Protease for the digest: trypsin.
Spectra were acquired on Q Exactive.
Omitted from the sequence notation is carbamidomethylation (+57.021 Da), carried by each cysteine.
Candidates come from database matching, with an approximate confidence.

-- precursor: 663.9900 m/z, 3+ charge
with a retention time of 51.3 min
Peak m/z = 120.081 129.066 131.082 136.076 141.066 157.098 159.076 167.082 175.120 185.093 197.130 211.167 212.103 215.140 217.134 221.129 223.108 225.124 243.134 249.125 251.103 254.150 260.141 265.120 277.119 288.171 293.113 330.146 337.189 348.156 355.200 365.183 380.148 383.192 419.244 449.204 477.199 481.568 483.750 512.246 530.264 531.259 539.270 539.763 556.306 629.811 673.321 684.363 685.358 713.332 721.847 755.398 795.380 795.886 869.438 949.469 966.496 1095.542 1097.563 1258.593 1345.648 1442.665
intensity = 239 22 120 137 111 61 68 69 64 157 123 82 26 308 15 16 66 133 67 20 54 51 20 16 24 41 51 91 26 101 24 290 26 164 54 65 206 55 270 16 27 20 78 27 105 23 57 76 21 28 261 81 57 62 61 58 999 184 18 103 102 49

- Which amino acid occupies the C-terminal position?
  Arginine, written R.

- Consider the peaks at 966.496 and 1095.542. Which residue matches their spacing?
  Observed 129.046, residue mass 129.043, matched to glutamate (E).

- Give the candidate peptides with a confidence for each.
  * ELGTFPSYEPNAQHMLR (high, 99%)

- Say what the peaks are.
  {"120.081": "imm. F", "131.082": "int GT-28", "136.076": "imm. Y", "141.066": "int GT-18", "157.098": "int PS-28", "159.076": "int GT", "167.082": "int PS-18", "175.120": "y1", "185.093": "int PS", "212.103": "int PN", "215.140": "a2", "221.129": "int TF-28", "223.108": "int SY-28", "225.124": "b2-18", "243.134": "b2", "249.125": "int TF", "251.103": "int SY", "265.120": "int YE-28", "293.113": "int YE", "330.146": "int PSY-18", "348.156": "int PSY", "380.148": "int SYE", "383.192": "b4-18", "419.244": "y3", "477.199": "int PSYE", "483.750": "y8^2", "530.264": "b5-18", "539.270": "y4-17", "539.763": "y9-17^2", "556.306": "y4", "629.811": "y10^2", "673.321": "y11^2", "684.363": "y5", "713.332": "y12-17^2", "721.847": "y12^2", "755.398": "y6", "795.380": "y13^2", "795.886": "y13^2 M+1", "869.438": "y7", "949.469": "y8-17", "966.496": "y8", "1095.542": "y9", "1258.593": "y10", "1345.648": "y11"}